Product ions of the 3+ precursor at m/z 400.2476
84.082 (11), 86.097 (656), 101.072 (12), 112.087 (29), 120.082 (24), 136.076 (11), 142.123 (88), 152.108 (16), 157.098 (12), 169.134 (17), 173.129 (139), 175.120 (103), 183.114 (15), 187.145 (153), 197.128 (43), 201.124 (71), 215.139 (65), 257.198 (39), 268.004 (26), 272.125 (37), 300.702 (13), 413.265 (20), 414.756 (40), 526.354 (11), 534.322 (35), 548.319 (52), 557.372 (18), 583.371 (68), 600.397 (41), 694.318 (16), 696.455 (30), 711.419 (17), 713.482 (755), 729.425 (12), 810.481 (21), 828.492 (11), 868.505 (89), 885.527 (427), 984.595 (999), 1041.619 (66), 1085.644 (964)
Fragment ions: {"y1": 175.120, "y5": 600.397, "y5++": 300.702, "y6": 713.482, "y7": 828.492, "y7++": 414.756, "y8": 885.527, "y9": 984.595, "y10": 1085.644, "b2": 215.139, "b9": 868.505, "y3-NH3": 413.265, "y4-NH3": 526.354, "y5-NH3": 583.371, "y6-NH3": 696.455, "y10-H2O++": 534.322, "b2-H2O": 197.128, "a2": 187.145, "int. VG": 157.098, "int. TV-CO": 173.129, "int. TV-H2O": 183.114, "int. TV": 201.124, "int. VGD": 272.125, "Imm-L/I": 86.097, "Imm-R-NH3": 112.087}
Matches: {"ITVGDLGIVRR": "99%"}
Mods: none; Elemental formula: C52H95N17O15; Monoisotopic mass: 1197.7194 Da; Precursor mass error: +1.3 ppm; Intensity explained: 92%; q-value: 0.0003; Source protein: Probable splicing factor YJU2B (YJU2B, P13994); Position in protein: 288-298; Residues the ladder does not order: G7-V9

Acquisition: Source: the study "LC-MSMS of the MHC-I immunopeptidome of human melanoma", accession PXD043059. The sample under study is from Homo sapiens. Recorded for this sample: extract: MHC class I immunoprecipitated peptides. The workflow contained no protease digestion step. The instrument used was orbitrap.